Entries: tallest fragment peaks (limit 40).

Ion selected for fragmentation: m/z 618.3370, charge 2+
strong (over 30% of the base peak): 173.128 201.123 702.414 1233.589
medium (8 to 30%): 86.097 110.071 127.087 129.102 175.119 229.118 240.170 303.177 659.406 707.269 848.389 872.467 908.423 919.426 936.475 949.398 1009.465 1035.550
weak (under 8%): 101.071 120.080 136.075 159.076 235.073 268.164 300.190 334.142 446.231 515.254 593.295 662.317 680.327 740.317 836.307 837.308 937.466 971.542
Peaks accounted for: 86.097 (L/I immonium) | 129.102 (y1-H2O) | 173.128 (a2) | 201.123 (b2) | 300.190 (b3) | 334.142 (int VSM(+15.99)) | 702.414 (y6) | 936.475 (y8) | 1035.550 (y9)
What it could be:
#1 TVVSM(+15.99)PSSK(+43.01)LK (confidence 40%)
#2 something else (confidence 60%)
Precursor neutral mass: 1234.659 Da

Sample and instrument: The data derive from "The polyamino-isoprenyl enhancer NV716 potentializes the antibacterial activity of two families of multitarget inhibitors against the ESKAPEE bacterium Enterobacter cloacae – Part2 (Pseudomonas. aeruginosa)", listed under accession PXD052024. Derived from Pseudomonas aeruginosa BWHPSA046. Sample conditions: strain: PAO1; material: total cell lysate; extract: streptavidin enrichment of desthiobiotin-clicked proteins. Cleavage enzyme: trypsin. Acquisition instrument: Q Exactive Plus. Processing: isotope clusters collapsed and converted to charge 1; other peaks left as measured.